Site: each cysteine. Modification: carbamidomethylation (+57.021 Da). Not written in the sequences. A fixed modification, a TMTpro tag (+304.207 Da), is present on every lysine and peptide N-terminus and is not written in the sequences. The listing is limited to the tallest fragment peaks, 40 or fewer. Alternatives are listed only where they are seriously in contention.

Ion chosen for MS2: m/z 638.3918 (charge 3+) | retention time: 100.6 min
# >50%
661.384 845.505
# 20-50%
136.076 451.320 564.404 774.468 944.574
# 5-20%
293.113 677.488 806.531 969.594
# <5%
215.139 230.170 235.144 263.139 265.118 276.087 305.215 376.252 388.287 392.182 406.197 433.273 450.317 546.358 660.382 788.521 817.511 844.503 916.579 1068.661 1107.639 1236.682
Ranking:
  AGIDLAVYELLK (99%)
PTMs: only the fixed ones | Chemical formula: C77[13C]14H151N15[15N]4O24 | Monoisotopic mass: 1912.1530 Da | Precursor mass error: +0.3 ppm | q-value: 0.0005 | Protein match: Mitochondrial adenyl nucleotide antiporter SLC25A24 (Slc25a24, B1WC67) | Residues: 356-367 | Protein's organism: Rattus norvegicus | Neutral mass: 1912.154 Da | Peptide ends: one end was not made by the enzyme
Matched peaks: {"451.32": "y1", "564.40": "y2", "677.49": "y3", "806.53": "y4", "969.59": "y5", "1068.66": "y6", "376.25": "b1", "433.27": "b2", "546.36": "b3", "661.38": "b4", "774.47": "b5", "845.51": "b6", "944.57": "b7", "1107.64": "b8", "1236.68": "b9", "788.52": "y4-H2O", "817.51": "a6", "916.58": "a7", "235.14": "VY-CO internal", "263.14": "VY internal", "265.12": "YE-CO internal", "293.11": "YE internal", "392.18": "VYE internal", "406.20": "YEL internal", "136.08": "Y immonium", "305.22": "tag ion"}

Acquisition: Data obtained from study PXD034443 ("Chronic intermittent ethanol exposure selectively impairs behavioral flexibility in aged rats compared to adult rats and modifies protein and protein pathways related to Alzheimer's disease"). This one is from Rattus norvegicus. Recorded for this sample: material: hippocampus; time: young adult (8 weeks old at start); tmt mix: ethanol gavage and water gavage rats; fraction: 10. Enzyme used for proteolysis: trypsin. The spectra were recorded on Q Exactive HF.